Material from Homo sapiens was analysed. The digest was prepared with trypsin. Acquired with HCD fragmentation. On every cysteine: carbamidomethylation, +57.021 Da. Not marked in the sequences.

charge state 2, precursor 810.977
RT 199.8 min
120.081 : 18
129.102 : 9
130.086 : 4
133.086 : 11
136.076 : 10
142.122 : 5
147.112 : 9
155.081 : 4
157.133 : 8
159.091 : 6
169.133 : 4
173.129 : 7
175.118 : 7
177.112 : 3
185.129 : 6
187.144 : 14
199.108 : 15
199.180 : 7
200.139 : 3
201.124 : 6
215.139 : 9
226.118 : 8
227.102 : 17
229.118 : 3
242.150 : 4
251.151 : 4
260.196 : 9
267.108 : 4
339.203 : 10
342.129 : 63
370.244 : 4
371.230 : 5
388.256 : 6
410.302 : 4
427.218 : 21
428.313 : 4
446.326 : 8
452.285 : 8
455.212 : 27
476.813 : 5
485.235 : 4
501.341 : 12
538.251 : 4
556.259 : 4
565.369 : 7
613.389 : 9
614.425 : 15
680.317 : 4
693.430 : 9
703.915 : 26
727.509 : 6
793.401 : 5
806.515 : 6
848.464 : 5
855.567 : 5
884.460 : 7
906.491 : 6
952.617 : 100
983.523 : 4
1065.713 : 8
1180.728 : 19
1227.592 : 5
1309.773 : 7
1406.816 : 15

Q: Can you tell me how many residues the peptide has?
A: It contains 14 residues.

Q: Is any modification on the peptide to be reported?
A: Yes. Modification list: deamidation on N5.

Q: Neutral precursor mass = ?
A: Take the m/z, subtract 1.00728, multiply what remains by 2, and you get 1619.939 Da.

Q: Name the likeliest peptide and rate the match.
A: ITPEN(+0.98)LPQILLQLK
Chance of being right: 0.99

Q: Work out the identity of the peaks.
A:
129.102  y1-H2O+
130.086  y1-NH3+
147.112  y1+
187.144  a2+
199.108  internal TP
201.124  internal N(+0.98)L-CO
215.139  b2+
226.118  internal PQ
227.102  internal PE
229.118  internal N(+0.98)L
242.150  internal QI
260.196  y2+
339.203  internal LPQ
342.129  internal PEN(+0.98)
370.244  y3-H2O+
371.230  y3-NH3+
388.256  y3+
452.285  internal LPQI
455.212  internal PEN(+0.98)L
476.813  y8++
501.341  y4+
538.251  b5-H2O+
556.259  b5+
565.369  internal PQILL
614.425  y5+
693.430  internal PQILLQ
703.915  y12++
727.509  y6+
855.567  y7+
952.617  y8+
1065.713  y9+
1180.728  y10+
1309.773  y11+
1406.816  y12+

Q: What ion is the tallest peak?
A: m/z 952.617 corresponds to y8+, i.e. the last 8 residues (PQILLQLK), charge 1+.

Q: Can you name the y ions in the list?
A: y1, y2, y3, y4, y5, y6, y7, y8, y9, y10, y11 and y12.

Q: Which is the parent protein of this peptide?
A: Matrin-3 (MATR3, P43243), residues 133 to 146.